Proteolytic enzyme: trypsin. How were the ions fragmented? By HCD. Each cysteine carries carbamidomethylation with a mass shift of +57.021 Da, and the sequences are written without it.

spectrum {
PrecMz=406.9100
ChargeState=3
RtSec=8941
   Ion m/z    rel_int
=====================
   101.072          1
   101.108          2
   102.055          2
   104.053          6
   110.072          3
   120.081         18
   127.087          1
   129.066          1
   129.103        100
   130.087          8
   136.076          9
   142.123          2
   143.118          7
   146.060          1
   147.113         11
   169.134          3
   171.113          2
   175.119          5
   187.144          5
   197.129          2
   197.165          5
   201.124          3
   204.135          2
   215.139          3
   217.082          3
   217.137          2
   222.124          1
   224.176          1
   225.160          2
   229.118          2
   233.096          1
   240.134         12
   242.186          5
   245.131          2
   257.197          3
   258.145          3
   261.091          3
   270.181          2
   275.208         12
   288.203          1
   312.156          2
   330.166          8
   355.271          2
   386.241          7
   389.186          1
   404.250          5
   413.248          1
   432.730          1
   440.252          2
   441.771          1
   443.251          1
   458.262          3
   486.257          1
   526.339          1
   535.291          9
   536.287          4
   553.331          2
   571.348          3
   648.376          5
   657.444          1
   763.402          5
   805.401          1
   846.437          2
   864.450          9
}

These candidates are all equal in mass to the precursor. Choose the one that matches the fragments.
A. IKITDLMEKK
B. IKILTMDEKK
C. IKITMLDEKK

Answer: A
b and y ions matched: 11 for A, 7 for B and 8 for C.

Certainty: 99%
Ions assigned: Imm-K 101.108, Imm-E 102.055, Imm-M 104.053, y1-H2O 129.103, y1-NH3 130.087, y1 147.113, b3-H2O++ 169.134, b2-H2O 224.176, b2-NH3 225.160, b2 242.186, y2-H2O 257.197, y2 275.208, int(ITD-H2O) 312.156, int(ITD) 330.166, b3 355.271, y3-H2O 386.241, int(MEK) 389.186, y3 404.250, y7++ 432.730, int(ITDL) 443.251, int(KITD) 458.262, y4 535.291, b5-H2O 553.331, b5 571.348, y5 648.376, y6 763.402, y7-H2O 846.437, y7 864.450